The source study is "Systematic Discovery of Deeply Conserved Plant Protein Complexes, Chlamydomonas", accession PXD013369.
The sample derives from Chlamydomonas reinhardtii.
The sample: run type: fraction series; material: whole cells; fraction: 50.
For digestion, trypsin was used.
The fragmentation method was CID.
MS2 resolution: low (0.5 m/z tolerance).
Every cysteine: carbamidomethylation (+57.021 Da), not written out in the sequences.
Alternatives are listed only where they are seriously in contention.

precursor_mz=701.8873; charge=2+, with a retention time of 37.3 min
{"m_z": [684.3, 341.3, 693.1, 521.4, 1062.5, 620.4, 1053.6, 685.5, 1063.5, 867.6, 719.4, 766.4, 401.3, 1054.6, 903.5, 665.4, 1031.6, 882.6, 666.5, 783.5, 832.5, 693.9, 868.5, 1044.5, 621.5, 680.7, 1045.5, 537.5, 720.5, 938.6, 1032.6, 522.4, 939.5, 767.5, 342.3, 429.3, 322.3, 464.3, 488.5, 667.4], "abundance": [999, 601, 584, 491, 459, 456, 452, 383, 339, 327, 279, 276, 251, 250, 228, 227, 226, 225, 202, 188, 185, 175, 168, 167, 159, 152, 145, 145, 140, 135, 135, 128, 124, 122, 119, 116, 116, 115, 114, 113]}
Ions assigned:
464.3 y4
521.4 y5
620.4 y6
719.4 y7
832.5 y8
903.5 y9
1031.6 y10
684.3 b7
783.5 b8
882.6 b9
766.4 b8-NH3
693.1 precursor-H2O^2+
522.4 y5 isotope
621.5 y6 isotope
685.5 b7 isotope
720.5 y7 isotope
767.5 b8-NH3 isotope
1032.6 y10 isotope
Best hit: GQSVQALVVGTTSR (prob. 0.99)
Mods: none | Chemical formula: C58H103N19O21 | Monoisotopic mass: 1401.7576 Da | Matched intensity: 52% | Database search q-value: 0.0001 | From protein: Association with the SNF1 complex (ASC) domain-containing protein (CHLRE_10g457500v5, A8I0Q1) | Species: Chlamydomonas reinhardtii | Neutral mass: 1401.760 Da